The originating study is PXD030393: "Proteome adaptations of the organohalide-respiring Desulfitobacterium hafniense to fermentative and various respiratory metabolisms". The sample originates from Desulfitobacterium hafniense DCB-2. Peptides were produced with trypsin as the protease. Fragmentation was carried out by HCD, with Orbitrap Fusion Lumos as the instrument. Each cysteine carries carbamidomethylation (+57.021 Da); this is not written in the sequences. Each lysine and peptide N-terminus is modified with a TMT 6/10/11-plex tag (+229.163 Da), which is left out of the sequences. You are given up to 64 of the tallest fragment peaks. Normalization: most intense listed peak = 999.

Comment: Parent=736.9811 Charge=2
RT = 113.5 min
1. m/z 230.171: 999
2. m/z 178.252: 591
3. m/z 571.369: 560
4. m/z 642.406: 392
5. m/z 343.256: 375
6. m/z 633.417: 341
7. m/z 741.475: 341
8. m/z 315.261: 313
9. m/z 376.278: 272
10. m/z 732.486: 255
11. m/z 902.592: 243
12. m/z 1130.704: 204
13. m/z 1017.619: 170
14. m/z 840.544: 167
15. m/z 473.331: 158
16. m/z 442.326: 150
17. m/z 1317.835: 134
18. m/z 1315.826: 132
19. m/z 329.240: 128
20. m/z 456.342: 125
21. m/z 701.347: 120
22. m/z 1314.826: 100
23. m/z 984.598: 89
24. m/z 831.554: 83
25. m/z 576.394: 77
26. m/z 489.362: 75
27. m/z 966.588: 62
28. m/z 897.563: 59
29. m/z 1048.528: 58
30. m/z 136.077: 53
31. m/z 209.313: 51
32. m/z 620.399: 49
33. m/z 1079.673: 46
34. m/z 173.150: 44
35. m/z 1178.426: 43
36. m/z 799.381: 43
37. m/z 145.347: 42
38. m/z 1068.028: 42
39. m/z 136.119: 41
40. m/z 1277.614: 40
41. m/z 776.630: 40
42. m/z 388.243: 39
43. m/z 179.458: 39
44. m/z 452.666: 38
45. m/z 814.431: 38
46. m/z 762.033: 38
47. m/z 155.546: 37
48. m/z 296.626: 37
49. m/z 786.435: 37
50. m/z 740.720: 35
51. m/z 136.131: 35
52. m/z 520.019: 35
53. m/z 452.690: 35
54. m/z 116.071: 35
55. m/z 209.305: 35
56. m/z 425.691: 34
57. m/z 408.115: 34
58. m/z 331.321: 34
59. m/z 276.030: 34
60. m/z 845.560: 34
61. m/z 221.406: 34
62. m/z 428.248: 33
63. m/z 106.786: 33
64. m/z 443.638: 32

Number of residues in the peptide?
Residue count: 10.

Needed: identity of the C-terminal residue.
Lysine, K.

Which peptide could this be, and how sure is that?
IIDAVVGSLK [0.99]

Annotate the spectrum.
tag ion at 230.171, a1 at 315.261, b1 at 343.256, y1 at 376.278, b2 at 456.342, y2 at 489.362, b3 at 571.369, y3 at 576.394, y4 at 633.417, b4 at 642.406, y5 at 732.486, b5 at 741.475, y6 at 831.554, b6 at 840.544, b7 at 897.563, y7 at 902.592, b8-H2O at 966.588, b8 at 984.598, y8 at 1017.619, b9-H2O at 1079.673, y9 at 1130.704

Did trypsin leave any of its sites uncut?
None.

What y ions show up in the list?
y1, y2, y3, y4, y5, y6, y7, y8 and y9.

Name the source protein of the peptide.
Uncharacterized protein (Dhaf_2923, B8FYM3), residues 150 to 159.